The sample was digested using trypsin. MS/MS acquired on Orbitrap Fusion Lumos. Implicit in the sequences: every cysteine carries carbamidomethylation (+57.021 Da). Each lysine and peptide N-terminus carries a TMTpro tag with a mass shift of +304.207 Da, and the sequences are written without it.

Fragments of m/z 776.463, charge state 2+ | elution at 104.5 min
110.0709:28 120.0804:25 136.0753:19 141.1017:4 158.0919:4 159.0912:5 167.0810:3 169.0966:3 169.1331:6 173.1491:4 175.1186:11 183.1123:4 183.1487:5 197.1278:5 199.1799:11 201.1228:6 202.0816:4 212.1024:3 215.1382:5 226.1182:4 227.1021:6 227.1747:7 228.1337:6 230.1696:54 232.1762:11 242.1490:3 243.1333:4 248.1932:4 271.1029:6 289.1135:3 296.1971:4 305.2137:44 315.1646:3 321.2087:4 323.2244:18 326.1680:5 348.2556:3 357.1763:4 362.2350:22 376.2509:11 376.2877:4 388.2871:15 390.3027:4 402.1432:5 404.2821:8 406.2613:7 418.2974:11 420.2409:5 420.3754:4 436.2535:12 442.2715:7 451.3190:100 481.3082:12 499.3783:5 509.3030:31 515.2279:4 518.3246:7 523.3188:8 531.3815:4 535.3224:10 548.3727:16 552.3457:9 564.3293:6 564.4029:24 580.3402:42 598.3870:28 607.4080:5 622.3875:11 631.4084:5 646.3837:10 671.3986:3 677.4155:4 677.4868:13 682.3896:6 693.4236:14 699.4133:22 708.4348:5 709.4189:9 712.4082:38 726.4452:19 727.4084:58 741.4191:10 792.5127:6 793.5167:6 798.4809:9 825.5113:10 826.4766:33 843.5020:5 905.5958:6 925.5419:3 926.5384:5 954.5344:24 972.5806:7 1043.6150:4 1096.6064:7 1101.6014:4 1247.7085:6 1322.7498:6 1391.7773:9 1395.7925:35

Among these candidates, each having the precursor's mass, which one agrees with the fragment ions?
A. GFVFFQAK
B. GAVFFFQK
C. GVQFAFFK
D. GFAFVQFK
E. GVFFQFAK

Answer: D

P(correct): 0.99
Ions assigned:
451.3190	y1
727.4084	b4
305.2137	cleaved tag
580.3402	b3
826.4766	b5
509.3030	b2
598.3870	y2
120.0804	immonium F
954.5344	b6
699.4133	a4
362.2350	b1
726.4452	y3
481.3082	a2
825.5113	y4
709.4189	y3-NH3
798.4809	a5
552.3457	a3
972.5806	y5
926.5384	a6
708.4348	y3-H2O
1101.6014	b7
1043.6150	y6